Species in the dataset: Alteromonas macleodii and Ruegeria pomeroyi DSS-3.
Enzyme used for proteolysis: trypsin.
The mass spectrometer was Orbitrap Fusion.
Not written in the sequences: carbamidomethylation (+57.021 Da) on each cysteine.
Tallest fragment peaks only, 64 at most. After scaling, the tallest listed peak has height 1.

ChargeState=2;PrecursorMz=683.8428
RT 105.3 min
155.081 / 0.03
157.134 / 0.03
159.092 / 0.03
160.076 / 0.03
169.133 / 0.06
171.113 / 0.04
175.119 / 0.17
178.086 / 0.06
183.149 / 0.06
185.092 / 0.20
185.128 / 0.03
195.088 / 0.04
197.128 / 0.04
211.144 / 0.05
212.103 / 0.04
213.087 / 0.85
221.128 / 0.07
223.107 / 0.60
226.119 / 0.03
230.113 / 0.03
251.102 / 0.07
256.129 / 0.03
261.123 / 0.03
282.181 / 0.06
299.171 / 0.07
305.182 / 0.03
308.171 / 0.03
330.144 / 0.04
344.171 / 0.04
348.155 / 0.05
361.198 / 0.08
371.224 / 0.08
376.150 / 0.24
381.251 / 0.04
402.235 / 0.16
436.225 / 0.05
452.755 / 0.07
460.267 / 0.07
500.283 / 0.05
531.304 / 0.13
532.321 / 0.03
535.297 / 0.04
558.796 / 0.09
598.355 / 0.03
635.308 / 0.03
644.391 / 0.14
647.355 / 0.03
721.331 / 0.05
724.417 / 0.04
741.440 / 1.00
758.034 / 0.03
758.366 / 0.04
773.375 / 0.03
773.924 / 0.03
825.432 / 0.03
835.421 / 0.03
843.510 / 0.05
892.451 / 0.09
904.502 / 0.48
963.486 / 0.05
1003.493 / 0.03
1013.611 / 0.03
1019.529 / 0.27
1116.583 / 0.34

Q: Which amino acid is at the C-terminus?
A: R (arginine).

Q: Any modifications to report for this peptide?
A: The answer is no.

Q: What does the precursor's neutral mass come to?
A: Subtract 1.00728 from the m/z and multiply the result by 2: 1365.671 Da.

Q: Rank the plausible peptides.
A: SYPDYPLAVWR - very strong, 99%

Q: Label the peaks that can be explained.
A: 175.119 y1 | 361.198 y2 | 460.267 y3 | 531.304 y4 | 644.391 y5 | 741.440 y6 | 371.224 y6^2 | 904.502 y7 | 452.755 y7^2 | 1019.529 y8 | 1116.583 y9 | 558.796 y9^2 | 251.102 b2 | 348.155 b3 | 344.171 y2-NH3 | 724.417 y6-NH3 | 330.144 b3-H2O | 223.107 a2 | 157.134 LA-CO internal | 171.113 AV internal | 183.149 PL-CO internal | 185.092 PD-CO internal | 185.128 LA internal | 211.144 PL internal | 213.087 PD internal | 261.123 YP internal | 282.181 PLA internal | 376.150 YPD internal | 381.251 PLAV internal | 159.092 Imm-W
Apparently also in the isolation window: HGIQVLSPQVGDRFDPQMHEAMFEAPVPGTK, 5+, precursor 684.54. Ions: 195.088 b2 | 305.182 y3 | 308.171 b3 | 402.235 y4 | 535.297 b5 | 598.355 y6